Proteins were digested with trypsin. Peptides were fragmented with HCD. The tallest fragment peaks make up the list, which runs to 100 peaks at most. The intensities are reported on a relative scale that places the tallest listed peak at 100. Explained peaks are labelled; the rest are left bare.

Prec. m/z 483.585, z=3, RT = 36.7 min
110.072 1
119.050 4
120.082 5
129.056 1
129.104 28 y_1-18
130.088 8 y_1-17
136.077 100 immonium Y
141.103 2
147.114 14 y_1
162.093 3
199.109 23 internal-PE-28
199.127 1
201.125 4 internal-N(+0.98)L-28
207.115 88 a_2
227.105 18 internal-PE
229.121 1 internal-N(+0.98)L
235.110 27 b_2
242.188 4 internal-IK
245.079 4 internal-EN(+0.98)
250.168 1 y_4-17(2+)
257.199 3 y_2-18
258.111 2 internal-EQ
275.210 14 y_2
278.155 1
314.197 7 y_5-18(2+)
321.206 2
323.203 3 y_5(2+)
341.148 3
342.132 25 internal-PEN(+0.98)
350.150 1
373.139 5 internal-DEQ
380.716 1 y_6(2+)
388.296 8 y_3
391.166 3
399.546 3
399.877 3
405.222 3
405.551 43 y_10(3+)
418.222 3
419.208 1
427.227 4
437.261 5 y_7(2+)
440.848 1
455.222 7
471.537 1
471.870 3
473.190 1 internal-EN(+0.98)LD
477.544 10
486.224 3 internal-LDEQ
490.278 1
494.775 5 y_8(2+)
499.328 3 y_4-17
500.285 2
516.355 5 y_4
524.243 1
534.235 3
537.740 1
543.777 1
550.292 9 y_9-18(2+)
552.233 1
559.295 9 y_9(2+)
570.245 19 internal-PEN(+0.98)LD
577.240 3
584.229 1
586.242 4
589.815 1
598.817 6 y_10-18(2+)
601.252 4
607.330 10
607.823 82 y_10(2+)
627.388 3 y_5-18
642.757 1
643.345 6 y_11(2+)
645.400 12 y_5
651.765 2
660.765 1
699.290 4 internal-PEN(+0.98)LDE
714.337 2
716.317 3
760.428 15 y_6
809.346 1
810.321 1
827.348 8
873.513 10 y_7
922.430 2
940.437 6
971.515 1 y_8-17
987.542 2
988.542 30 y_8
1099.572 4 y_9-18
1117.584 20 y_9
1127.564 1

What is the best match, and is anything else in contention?
- YAPEN(+0.98)LDEQIKK (almost certain)